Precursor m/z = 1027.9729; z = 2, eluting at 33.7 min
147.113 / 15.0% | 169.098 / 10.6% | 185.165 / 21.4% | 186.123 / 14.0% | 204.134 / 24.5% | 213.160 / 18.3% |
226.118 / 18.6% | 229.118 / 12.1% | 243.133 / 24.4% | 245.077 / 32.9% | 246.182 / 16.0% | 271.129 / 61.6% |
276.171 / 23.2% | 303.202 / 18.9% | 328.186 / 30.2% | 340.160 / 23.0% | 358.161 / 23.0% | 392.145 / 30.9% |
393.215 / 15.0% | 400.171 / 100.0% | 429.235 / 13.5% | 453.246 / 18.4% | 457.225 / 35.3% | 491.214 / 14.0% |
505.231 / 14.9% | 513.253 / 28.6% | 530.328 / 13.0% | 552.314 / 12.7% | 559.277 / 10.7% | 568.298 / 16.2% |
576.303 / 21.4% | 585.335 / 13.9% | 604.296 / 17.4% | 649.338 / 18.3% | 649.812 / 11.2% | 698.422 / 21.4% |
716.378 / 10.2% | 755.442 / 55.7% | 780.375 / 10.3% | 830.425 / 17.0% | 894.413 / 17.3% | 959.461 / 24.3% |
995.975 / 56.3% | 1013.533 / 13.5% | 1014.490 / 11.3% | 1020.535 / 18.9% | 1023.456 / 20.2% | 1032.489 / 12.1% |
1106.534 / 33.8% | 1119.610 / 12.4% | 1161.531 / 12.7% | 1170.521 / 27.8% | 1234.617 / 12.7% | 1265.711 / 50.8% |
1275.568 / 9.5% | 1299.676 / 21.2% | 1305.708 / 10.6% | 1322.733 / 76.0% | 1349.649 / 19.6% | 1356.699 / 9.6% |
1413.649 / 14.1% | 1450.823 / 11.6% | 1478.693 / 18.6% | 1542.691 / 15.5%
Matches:
1) (+27.99)-EIELEDKFENMGAQM(+15.99)VK	90%
Mods: formylation on the N-terminus and oxidation on M15 | Chemical formula: C87H139N21O32S2 | Monoisotopic mass: 2053.9336 Da | Cleavages seen: 13 of 16 | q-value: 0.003 | Residues whose order the peaks leave open: E1-I2, G12-Q14
Peak annotations: 147.113 = y1, 246.182 = y2, 393.215 = y3, 649.338 = y6, 780.375 = y7, 894.413 = y8, 1023.456 = y9, 1170.521 = y10, 649.812 = y11(2+), 1413.649 = y12, 1542.691 = y13, 271.129 = b2, 400.171 = b3, 513.253 = b4, 1032.489 = b8, 1161.531 = b9, 1275.568 = b10, 585.335 = y6-CH4SO, 716.378 = y7-CH4SO, 959.461 = y9-CH4SO, 1106.534 = y10-CH4SO, 1234.617 = y11-CH4SO, 1349.649 = y12-CH4SO, 1478.693 = y13-CH4SO, 1014.490 = b8-H2O, 243.133 = a2, 995.975 = precursor-CH4SO(2+), 358.161 = internal LED

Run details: Peptides were produced with trypsin as the protease. For these measurements the instrument was Q Exactive HF and fragmentation was done by HCD.